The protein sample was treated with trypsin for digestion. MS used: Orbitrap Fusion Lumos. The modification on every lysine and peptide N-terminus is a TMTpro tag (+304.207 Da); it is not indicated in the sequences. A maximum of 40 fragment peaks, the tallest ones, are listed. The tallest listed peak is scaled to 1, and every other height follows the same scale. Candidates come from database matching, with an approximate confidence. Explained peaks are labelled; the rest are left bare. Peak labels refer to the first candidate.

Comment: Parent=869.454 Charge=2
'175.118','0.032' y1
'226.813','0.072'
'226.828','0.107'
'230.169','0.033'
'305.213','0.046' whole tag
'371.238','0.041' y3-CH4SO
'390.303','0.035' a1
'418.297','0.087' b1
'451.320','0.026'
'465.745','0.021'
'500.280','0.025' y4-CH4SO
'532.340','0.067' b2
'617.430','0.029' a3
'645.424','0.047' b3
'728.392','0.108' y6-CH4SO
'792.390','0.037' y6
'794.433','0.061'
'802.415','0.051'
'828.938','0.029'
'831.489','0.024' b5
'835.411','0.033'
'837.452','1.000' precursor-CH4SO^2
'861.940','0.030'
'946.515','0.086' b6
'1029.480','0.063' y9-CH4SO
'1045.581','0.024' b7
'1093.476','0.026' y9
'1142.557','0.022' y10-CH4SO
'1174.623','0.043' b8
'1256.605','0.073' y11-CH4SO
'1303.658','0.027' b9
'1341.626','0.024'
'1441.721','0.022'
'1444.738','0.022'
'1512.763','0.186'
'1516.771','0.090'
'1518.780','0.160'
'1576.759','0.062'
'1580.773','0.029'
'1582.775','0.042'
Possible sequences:
1. LNIGEDVEEM[Oxidation]LR: 0.99
Modified residues: oxidation on M10 | Chemical formula: C67[13C]7H125N17[15N]2O26S | Matched intensity: 64% | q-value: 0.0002